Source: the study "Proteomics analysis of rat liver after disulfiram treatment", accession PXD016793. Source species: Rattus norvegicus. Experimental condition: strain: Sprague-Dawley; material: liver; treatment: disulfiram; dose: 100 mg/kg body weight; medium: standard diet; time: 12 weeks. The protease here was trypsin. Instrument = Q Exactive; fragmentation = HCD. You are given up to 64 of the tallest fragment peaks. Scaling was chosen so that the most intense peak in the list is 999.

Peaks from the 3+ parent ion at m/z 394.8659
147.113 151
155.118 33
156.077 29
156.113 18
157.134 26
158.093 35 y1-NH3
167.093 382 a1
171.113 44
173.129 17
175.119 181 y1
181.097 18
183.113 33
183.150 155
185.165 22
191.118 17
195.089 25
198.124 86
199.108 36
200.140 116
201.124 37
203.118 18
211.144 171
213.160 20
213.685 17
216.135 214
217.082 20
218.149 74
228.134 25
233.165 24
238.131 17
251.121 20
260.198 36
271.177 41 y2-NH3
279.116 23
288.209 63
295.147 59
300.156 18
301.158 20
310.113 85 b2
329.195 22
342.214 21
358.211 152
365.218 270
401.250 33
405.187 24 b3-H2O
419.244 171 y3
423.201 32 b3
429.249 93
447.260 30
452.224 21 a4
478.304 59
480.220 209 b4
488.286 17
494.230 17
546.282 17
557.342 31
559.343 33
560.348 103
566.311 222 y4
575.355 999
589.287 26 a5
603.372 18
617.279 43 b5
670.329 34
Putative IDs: {"H[+57.0215]DLGHFMLR": "likely", "[+57.0215]-HDLGHFMLR": "unlikely"}
These differ only in where the modification sits.
Precursor neutral mass: 1181.576 Da